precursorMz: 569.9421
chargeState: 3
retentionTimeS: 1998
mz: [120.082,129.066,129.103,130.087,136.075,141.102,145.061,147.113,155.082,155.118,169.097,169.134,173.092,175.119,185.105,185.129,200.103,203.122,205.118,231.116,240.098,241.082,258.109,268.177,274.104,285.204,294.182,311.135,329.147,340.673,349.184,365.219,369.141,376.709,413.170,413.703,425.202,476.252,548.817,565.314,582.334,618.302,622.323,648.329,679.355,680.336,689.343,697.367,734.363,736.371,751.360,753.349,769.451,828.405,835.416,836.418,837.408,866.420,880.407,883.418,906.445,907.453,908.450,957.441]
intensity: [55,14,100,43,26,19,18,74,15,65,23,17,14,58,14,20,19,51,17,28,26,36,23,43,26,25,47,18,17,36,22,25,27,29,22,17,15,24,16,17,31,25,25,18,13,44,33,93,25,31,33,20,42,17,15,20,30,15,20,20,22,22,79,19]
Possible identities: {"KRPAEDMEEEQAFK": "secure"}
Monoisotopic mass: 1706.7934 Da | Mass error: +6.5 ppm | Cleavages seen: 9 of 13 | Protein match: Heterogeneous nuclear ribonucleoprotein K (HNRNPK, P61978) | Position in protein: 21-34 | Organism: Homo sapiens | Measured neutral mass: 1706.804 Da | Cleavage: one end was not made by the enzyme | Residues the ladder does not order: K1-R2, P3-E5, E10-Q11
Fragment annotation: 120.082 [immonium F], 129.103 [y1-H2O], 130.087 [y1-NH3], 147.113 [y1], 268.177 [b2-NH3], 285.204 [b2], 294.182 [y2], 311.135 [int. EQA-H2O], 329.147 [int. EQA], 340.673 [b6-NH3++], 349.184 [b6++], 365.219 [y3], 413.170 [int. PAED], 476.252 [y4-NH3], 565.314 [b5-NH3], 582.334 [b5], 622.323 [y5], 679.355 [b6-H2O], 680.336 [b6-NH3], 697.367 [b6], 751.360 [y6], 828.405 [b7], 880.407 [y7], 957.441 [b8]

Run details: The specimen is from Homo sapiens. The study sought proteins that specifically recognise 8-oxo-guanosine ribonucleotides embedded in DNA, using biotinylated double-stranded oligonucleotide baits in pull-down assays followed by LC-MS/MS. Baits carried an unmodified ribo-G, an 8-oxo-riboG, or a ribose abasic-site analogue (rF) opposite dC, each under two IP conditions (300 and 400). Digestion: trypsin. Which instrument and fragmentation? Q Exactive and HCD.